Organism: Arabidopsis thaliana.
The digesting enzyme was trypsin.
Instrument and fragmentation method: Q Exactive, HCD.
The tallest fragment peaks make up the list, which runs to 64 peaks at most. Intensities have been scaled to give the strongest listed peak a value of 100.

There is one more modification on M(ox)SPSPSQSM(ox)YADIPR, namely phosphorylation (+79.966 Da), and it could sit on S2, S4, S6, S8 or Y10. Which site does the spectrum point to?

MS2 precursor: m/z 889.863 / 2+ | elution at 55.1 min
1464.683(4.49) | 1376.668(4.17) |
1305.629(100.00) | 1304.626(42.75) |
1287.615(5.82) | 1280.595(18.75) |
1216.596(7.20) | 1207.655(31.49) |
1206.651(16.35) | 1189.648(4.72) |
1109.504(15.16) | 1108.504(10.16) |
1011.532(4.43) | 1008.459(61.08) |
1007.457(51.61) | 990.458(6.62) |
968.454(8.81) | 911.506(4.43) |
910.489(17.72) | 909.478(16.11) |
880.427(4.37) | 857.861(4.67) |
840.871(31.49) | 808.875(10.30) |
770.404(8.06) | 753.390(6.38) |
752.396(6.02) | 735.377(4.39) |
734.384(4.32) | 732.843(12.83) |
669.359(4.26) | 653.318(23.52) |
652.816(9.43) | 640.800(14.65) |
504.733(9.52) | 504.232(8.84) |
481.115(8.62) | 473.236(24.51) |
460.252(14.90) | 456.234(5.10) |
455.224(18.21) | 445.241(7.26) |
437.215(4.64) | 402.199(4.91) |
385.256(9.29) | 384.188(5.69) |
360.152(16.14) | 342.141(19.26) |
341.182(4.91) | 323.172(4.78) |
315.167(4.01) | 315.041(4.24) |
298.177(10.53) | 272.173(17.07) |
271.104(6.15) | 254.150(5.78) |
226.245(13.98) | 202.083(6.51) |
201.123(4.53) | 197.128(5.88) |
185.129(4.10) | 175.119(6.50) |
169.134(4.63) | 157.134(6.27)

What is seen for b_2 at 315.041, y_13++ at 732.843 and y_13 at 1464.683 fits S2 and does not fit S4. Modification at S2 explains y_11++ at 640.800, y_13++ at 732.843 and y_11 at 1280.595; modification at S6 does not. Take y_11++ at 640.800, y_13++ at 732.843 and y_11 at 1280.595: this evidence fits S2 and not S8. The peptide is M(ox)S(ph)PSPSQSM(ox)YADIPR; the site is S2.

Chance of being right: 0.99
Assignments: 840.871 -> parent-H3PO4++ | 1280.595 -> y_11 | 272.173 -> y_2 | 640.800 -> y_11++ | 732.843 -> y_13++ | 385.256 -> y_3 | 968.454 -> y_8 | 481.115 -> b_4-H2O | 1216.596 -> y_11-CH4SO | 175.119 -> y_1 | 857.861 -> parent-CH4SO++ | 1464.683 -> y_13 | 734.384 -> y_6 | 315.041 -> b_2